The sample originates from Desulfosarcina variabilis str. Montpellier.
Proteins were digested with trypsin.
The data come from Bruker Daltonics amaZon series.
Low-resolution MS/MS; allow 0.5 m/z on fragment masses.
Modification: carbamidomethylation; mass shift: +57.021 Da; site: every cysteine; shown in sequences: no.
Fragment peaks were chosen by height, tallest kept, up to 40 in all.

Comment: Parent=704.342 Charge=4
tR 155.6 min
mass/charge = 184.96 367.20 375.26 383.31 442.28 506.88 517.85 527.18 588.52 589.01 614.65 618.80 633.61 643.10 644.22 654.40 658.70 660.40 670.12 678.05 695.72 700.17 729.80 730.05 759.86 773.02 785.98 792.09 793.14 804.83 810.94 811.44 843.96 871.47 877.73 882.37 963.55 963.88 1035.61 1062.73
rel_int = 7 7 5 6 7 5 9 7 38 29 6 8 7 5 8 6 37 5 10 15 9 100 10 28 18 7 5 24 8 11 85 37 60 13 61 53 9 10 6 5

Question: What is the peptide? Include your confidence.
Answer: {"AITVGGETCYPFYQFEGEMPHKPR": "99%"}

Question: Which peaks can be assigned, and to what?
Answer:
700.17 → precursor-18^4
810.94 → y20^3
877.73 → y22^3
843.96 → y21^3
882.37 → y14^2
588.52 → y14^3
792.09 → y19^3
759.86 → y12^2
871.47 → b9-18 or y22-18^3
804.83 → y20-18^3
963.88 → y15^2
729.80 → y17^3
773.02 → y18^3
367.20 → b4-18
184.96 → b2
442.28 → b5
614.65 → y10^2

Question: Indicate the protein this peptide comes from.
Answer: CO dehydrogenase/acetyl-CoA synthase delta subunit TIM barrel domain-containing protein (DSCW_28510, A0A5K7ZAF3, Desulfosarcina widdelii), residues 25 to 48.